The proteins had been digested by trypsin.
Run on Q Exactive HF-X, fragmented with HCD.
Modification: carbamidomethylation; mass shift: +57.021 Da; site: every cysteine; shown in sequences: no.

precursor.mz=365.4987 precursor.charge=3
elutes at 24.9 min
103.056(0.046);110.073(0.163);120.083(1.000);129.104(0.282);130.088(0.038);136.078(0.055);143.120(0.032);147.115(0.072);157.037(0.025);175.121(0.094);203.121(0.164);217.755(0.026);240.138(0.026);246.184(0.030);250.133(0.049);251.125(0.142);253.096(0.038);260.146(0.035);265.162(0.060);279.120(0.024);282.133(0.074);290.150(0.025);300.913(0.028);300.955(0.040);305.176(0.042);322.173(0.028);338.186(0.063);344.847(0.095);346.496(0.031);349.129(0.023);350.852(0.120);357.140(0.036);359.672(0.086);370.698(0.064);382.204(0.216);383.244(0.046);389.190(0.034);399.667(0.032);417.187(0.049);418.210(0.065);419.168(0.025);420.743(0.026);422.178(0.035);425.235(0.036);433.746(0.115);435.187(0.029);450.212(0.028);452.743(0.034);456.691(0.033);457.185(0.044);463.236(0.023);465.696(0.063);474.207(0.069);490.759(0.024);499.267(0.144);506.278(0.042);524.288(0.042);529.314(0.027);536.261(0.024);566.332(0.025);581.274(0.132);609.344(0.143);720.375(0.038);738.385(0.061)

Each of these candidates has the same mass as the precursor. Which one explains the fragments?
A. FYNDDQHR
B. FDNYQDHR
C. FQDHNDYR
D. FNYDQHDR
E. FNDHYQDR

E, FNDHYQDR. In terms of matched b and y ions, the counts are 2 for A, 3 for B, 3 for C, 4 for D and 7 for E.

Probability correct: 0.99
Fragment annotation: 110.073 is imm. H, 120.083 is imm. F, 136.078 is imm. Y, 175.121 is y(1), 282.133 is y(4)-H2O²⁺, 290.150 is y(2), 359.672 is y(5)²⁺, 417.187 is y(6)²⁺, 418.210 is y(3), 465.696 is y(7)-NH3²⁺, 474.207 is y(7)²⁺, 581.274 is y(4)